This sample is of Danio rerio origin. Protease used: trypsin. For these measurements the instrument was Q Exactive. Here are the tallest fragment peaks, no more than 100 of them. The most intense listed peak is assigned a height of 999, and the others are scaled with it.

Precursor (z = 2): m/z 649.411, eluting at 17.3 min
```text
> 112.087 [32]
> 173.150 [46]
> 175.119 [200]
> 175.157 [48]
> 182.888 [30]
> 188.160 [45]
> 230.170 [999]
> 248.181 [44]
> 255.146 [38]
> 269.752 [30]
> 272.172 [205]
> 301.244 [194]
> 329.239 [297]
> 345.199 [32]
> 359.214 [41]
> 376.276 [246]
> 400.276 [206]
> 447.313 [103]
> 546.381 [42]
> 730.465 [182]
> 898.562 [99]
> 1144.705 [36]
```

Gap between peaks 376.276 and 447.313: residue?
The separation is 71.037, consistent with alanine (A) at residue mass 71.037.

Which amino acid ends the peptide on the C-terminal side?
K, lysine.

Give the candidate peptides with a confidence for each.
  [+229.1629]-VAPAPSVAK[+229.1629]	high

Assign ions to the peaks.
230.17 = tag ion; 329.24 = b1; 376.28 = y1; 400.28 = b2; 301.24 = a1; 730.47 = y5; 447.31 = y2; 898.56 = y7; 546.38 = y3

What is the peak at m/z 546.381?
m/z 546.381 represents y3, namely the last 3 residues (VAK), charge 1+.

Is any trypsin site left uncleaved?
Missed cleavages: none.

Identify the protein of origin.
60S ribosomal protein L7a (rpl7a, Q6PBZ1), residues 12 to 20.

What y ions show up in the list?
y1, y2, y3, y5 and y7.